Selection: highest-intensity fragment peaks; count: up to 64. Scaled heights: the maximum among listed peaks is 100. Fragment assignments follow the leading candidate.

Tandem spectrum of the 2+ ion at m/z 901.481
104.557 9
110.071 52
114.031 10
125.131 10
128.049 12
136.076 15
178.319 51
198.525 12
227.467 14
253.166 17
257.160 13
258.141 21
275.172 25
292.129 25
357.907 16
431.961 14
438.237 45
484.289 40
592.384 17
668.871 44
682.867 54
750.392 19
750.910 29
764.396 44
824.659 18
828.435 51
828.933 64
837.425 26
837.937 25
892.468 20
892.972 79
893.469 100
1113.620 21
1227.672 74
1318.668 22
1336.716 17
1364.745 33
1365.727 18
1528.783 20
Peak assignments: immonium H = 110.071; immonium Y = 136.076; b2-NH3+ = 253.166; y2-H2O+ = 257.160; y2-NH3+ = 258.141; y2+ = 275.172; internal YQ = 292.129; y3+ = 438.237; b4+ = 484.289; b12++ = 682.867; b13++ = 764.396; b14++ = 828.435; b14++ iso1 = 828.933; precursor-H2O++ = 892.468; precursor-NH3++ = 892.972; precursor-NH3++ iso1 = 893.469; b10+ = 1113.620; b11+ = 1227.672; y11+ = 1318.668; b12+ = 1364.745
Proposed peptide: LRVDTLSSQLNHYQK
Confidence: highly likely
Modified residues: none | Formula: C78H128N24O25 | Calculated mass: 1800.9482 Da | Explained intensity: 68% | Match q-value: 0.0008 | Measured neutral mass: 1800.947 Da | Order not fixed by the main ion series: L1-D4, T5-L10

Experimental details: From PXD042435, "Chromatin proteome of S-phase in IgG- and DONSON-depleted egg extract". Sample: Xenopus laevis. Recorded for this sample: material: egg extract replicating chromatin; fraction: band 07. Peptides were generated by digestion with trypsin. The instrument was Orbitrap Fusion Lumos.